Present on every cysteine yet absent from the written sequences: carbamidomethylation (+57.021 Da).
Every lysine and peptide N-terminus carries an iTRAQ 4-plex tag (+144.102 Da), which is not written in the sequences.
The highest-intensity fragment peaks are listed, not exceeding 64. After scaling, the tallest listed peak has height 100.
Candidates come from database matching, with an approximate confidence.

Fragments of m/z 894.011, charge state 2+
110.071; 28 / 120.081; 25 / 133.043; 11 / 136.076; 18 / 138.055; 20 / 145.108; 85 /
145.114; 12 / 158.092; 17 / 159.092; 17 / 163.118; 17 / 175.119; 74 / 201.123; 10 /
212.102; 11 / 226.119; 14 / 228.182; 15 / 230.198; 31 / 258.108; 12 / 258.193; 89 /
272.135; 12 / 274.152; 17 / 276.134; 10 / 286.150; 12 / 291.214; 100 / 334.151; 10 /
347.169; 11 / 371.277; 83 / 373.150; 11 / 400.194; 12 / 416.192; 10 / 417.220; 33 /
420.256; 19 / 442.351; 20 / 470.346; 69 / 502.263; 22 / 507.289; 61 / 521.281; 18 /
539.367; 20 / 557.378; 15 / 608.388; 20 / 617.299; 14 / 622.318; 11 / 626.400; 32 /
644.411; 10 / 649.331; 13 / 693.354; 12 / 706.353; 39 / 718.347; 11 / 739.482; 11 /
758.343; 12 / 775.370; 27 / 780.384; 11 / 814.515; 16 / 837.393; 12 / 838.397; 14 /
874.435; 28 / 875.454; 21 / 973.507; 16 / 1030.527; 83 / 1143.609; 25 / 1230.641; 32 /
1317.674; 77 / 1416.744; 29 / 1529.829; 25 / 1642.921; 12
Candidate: LLVSSIGVVGTAEQNR (high)
Calculated mass: 1786.0070 Da
Explained intensity: 61%
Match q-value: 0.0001
Measured neutral mass: 1786.007 Da
Termini: one end was not made by the enzyme
Order not fixed by the main ion series: A12-E13, Q14-N15
Fragment annotation: {"175.12": "y1", "417.22": "y3", "617.30": "y5", "718.35": "y6", "775.37": "y7", "874.44": "y8", "973.51": "y9", "1030.53": "y10", "1143.61": "y11", "1230.64": "y12", "1317.67": "y13", "1416.74": "y14", "1529.83": "y15", "258.19": "b1", "371.28": "b2", "470.35": "b3", "557.38": "b4", "644.41": "b5", "814.52": "b7", "158.09": "y1-NH3", "272.14": "y2-NH3", "400.19": "y3-NH3", "758.34": "y7-NH3", "539.37": "b4-H2O", "626.40": "b5-H2O", "739.48": "b6-H2O", "230.20": "a1", "442.35": "a3", "201.12": "SI internal", "258.11": "EQ internal", "145.11": "cleaved tag"}

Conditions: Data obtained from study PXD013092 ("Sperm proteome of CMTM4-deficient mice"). Source organism: Mus musculus. Recorded for this sample: material: sperm; itraq mix: Cmtm4 knockout and wild type. Digestion was done with trypsin. Tandem mass spectra were obtained on Q Exactive.